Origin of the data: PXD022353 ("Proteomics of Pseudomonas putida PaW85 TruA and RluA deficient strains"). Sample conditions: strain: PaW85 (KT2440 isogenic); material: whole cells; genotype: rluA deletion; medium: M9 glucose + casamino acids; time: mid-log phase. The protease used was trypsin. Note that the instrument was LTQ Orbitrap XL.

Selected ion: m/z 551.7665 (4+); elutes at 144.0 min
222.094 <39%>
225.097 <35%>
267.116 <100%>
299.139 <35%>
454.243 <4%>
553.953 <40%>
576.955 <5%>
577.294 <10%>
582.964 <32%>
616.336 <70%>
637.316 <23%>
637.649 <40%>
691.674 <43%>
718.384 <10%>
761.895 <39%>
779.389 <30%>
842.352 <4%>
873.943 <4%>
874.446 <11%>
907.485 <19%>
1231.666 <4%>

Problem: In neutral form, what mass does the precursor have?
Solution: Multiplying (m/z − 1.00728) by 4 gives a neutral mass of 2203.037 Da.

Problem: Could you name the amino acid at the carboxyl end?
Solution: That is lysine (K).

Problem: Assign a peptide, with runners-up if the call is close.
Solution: MYYSHSGFPGGIKEINFEK
ID confidence: confident, 99%

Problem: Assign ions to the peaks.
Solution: 225.097 (internal SH); 267.116 (a2); 454.243 (y7^2); 553.953 (y15^3); 582.964 (y16^3); 616.336 (y11^2); 637.316 (y17^3); 637.649 (y17^3 isotope); 691.674 (y18^3); 718.384 (y13^2); 761.895 (y14^2); 779.389 (y6); 873.943 (y16^2); 907.485 (y7); 1231.666 (y11)

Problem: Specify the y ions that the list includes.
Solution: y6, y7, y11, y13, y14, y15, y16, y17 and y18.

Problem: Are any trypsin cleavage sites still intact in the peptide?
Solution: Missed after K13; count 1.